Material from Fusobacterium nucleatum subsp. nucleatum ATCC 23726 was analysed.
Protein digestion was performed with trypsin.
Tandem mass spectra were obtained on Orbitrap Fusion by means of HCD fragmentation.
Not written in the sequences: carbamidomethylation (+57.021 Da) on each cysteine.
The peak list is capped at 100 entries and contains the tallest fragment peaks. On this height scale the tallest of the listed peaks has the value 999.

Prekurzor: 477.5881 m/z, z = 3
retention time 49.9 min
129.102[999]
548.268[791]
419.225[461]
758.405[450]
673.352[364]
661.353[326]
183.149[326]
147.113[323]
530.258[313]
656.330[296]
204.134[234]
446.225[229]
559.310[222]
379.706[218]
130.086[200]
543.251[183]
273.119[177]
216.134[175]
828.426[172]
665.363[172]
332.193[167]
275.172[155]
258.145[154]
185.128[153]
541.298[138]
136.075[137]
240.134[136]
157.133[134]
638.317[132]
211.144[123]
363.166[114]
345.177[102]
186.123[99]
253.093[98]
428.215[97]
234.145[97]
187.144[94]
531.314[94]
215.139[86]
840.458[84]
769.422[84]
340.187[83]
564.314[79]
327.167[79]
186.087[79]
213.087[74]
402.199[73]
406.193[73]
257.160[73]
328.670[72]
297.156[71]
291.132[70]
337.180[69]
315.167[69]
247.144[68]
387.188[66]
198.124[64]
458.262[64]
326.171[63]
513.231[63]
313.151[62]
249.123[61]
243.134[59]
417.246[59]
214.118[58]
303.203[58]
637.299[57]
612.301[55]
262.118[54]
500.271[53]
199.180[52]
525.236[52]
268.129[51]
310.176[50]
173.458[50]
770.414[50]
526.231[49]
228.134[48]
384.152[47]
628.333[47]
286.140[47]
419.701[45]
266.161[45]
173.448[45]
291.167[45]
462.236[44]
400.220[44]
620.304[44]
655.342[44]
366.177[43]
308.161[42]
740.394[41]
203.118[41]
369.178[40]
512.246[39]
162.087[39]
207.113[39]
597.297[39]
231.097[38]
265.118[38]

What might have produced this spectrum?
SKETLNPLESGQK
Conf.: 0.99

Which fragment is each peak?
147.11 → y1
275.17 → y2
332.19 → y3
419.23 → y4
548.27 → y5
661.35 → y6
758.41 → y7
379.71 → y7^2+
216.13 → b2
345.18 → b3
446.23 → b4
559.31 → b5
673.35 → b6
337.18 → b6^2+
129.10 → y1-H2O
130.09 → y1-NH3
257.16 → y2-H2O
258.15 → y2-NH3
315.17 → y3-NH3
402.20 → y4-NH3
530.26 → y5-H2O
740.39 → y7-H2O
198.12 → b2-H2O
327.17 → b3-H2O
428.22 → b4-H2O
541.30 → b5-H2O
655.34 → b6-H2O
656.33 → b6-NH3
328.67 → b6-NH3^2+
531.31 → a5
183.15 → int. PL-CO
186.09 → int. GQ
187.14 → int. TL-CO
211.14 → int. PL
213.09 → int. ET-H2O
215.14 → int. TL
228.13 → int. LN
231.10 → int. ET
243.13 → int. LE
273.12 → int. SGQ
340.19 → int. PLE
387.19 → int. LESG
612.30 → int. PLESGQ